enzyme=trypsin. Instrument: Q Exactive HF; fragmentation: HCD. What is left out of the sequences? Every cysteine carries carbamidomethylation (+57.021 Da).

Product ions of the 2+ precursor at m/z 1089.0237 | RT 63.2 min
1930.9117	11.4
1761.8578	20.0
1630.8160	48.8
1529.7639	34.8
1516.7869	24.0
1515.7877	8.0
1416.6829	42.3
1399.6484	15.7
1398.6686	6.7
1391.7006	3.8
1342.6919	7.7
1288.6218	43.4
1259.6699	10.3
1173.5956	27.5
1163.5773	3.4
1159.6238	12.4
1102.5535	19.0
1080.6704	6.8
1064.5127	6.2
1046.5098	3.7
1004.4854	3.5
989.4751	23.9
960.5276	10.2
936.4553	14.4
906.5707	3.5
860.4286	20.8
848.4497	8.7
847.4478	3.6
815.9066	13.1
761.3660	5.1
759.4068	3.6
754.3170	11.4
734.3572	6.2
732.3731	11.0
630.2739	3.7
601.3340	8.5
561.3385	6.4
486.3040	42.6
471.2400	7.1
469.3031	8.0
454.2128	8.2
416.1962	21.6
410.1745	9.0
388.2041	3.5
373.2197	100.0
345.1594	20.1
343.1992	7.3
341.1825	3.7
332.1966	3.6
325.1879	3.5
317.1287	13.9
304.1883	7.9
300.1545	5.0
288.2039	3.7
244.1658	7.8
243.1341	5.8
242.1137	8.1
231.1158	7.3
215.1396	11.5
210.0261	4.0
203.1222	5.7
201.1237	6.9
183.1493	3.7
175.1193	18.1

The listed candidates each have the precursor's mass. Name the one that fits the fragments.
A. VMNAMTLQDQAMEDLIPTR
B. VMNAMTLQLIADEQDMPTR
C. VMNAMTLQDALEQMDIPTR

Answer: C (VMNAMTLQDALEQMDIPTR).

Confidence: very strong
Annotated peaks: 373.2197 y3, 1630.8160 y14, 1288.6218 y11, 486.3040 y4, 1416.6829 y12, 1529.7639 y13, 1173.5956 y10, 989.4751 y8, 416.1962 b4, 860.4286 y7, 345.1594 b3, 1761.8578 y15, 1102.5535 y9, 175.1193 y1, 1399.6484 y12-NH3, 317.1287 int(MNA), 815.9066 y14(2+), 215.1396 int(TL), 732.3731 y6, 601.3340 y5, 231.1158 b2, 343.1992 int(TLQ), 1398.6686 y12-H2O, 243.1341 int(LE), 203.1222 a2, 761.3660 b7, 300.1545 int(DAL), 630.2739 b6-H2O, 325.1879 int(TLQ-H2O), 388.2041 a4